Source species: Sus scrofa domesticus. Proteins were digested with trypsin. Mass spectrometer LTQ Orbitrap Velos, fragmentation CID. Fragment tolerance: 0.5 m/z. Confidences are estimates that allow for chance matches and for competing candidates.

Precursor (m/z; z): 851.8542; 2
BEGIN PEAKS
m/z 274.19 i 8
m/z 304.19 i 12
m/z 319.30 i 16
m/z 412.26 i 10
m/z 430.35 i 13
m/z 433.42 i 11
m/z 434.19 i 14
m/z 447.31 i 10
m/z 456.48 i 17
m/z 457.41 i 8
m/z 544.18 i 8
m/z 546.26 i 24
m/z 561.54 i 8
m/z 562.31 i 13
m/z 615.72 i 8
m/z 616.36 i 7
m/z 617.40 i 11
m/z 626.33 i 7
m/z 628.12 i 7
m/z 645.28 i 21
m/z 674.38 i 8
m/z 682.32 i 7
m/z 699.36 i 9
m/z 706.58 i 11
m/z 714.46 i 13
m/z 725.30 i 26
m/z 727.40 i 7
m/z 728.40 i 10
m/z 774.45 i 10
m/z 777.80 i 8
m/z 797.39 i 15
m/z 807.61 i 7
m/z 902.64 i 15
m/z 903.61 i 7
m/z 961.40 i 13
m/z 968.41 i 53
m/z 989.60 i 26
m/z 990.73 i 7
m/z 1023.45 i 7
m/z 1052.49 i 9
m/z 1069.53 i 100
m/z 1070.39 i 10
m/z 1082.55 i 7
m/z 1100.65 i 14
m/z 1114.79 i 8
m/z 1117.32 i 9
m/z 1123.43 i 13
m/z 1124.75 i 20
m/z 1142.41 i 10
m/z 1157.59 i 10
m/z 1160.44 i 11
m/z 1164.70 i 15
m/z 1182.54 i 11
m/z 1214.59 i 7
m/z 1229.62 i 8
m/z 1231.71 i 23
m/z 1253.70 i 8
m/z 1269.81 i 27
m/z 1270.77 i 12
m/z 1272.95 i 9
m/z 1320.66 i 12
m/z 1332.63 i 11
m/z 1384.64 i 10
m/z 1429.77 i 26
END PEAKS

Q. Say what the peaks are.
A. y(3) +DGK 319.30; y(4) +Q 447.31; y(5) +D 562.31; y(6) +Y 725.30; y(8) +EN 968.41; y(9) +T 1069.53; y(10) +L 1182.54; y(11) +S 1269.81; y(12) +C(+57.02) 1429.77; b(2) +SW 274.19; b(3) +C(+57.02) 434.19; b(11) 1384.64; y(4)-NH3 430.35; y(5)-H2O 544.18; y(9)-NH3 1052.49; y(11)-H2O²⁺ 626.33; b(5)-H2O 616.36; b(8)-NH3 961.40; b(9)-H2O 1123.43; y(9) M+1 1070.39; y(11) M+1 1270.77

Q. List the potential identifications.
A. SWC(+57.02)SLTENYDQDGK [0.99]

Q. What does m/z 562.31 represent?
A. Ion y(5) is the peak at m/z 562.31: the last 5 residues (DQDGK), charge 1+.

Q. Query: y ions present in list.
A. y3, y4, y5, y6, y8, y9, y10, y11 and y12.

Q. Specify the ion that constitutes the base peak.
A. The peak at m/z 1069.53 is the ion y(9), which here means the last 9 residues (TENYDQDGK), charge 1+.

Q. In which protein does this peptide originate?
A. Fibronectin type-II domain-containing protein (A0A8W4FFK4), residues 103 to 116.